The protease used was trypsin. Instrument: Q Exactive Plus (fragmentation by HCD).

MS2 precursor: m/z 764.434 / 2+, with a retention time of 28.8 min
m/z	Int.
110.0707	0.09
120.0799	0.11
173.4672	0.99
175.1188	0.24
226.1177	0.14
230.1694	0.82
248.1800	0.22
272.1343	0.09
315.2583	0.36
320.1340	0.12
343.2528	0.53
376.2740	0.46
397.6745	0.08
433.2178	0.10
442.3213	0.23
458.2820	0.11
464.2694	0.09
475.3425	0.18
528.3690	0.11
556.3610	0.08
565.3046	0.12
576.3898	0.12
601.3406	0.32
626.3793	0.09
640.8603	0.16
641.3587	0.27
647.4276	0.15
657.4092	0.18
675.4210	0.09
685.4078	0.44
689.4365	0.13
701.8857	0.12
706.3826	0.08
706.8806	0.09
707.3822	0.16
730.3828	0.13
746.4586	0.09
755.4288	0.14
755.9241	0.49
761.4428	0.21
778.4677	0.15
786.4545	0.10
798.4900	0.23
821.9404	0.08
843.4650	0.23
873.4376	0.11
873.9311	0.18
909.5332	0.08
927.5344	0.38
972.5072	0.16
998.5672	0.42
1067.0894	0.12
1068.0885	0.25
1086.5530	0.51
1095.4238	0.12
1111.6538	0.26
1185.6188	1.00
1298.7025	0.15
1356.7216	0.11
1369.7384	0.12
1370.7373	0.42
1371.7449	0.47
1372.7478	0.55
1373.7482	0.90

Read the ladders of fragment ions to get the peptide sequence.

Neutral precursor mass: 1526.853 Da, from m/z 764.434 at charge 2+.

Starting from water plus a proton (19.018), the y series reads from the C-terminus:
y1 175.1188: +156.1010 = R
y? 601.3406: +426.2218 = an unresolved gap
y? 730.3828: +129.0422 = E
y? 843.4650: +113.0822 = L/I
y? 972.5072: +129.0422 = E
y? 1086.5530: +114.0458 = N
y? 1185.6188: +99.0658 = V
Delta mass, final y ion to intact peptide (MH+): 342.24 = L/I with the terminal +229.16

With a proton (1.007) as the starting point, the b ladder from the N-terminus reads:
b1 343.2528: +342.2455 = L/I with the terminal +229.16
b2 442.3213: +99.0685 = V
b3 556.3610: +114.0397 = N
b4 685.4078: +129.0468 = E
b5 798.4900: +113.0822 = L/I
b6 927.5344: +129.0444 = E
b7 998.5672: +71.0328 = A
b8 1111.6538: +113.0866 = L/I
From the last b ion up to MH+ less water: 398.20 = an unresolved gap

Across the two ladders, b 1111.6538 to the complement of y 175.1188: 242.10 = a gap that could be N + Q

These singly charged ions give only part of the sequence: [+229.1629]-LVNELEAL<gap 242.10>R. L = Leu or Ile.

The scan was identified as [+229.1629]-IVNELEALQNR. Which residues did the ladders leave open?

QN weighs 242.102, for the gap of 242.10.
Whole peptide: calculated 1526.862 Da, measured 1526.853.

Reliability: almost certain
Assignments: y1 175.1188 | y5 601.3406 | y6 730.3828 | y7 843.4650 | y8 972.5072 | y9 1086.5530 | y10 1185.6188 | b1 343.2528 | b2 442.3213 | b3 556.3610 | b4 685.4078 | b5 798.4900 | b6 927.5344 | b7 998.5672 | b8 1111.6538 | y2-NH3 272.1343 | a1 315.2583 | a3 528.3690 | a4 657.4092 | prec-H2O++ 755.4288 | prec-NH3++ 755.9241 | cleaved tag 230.1694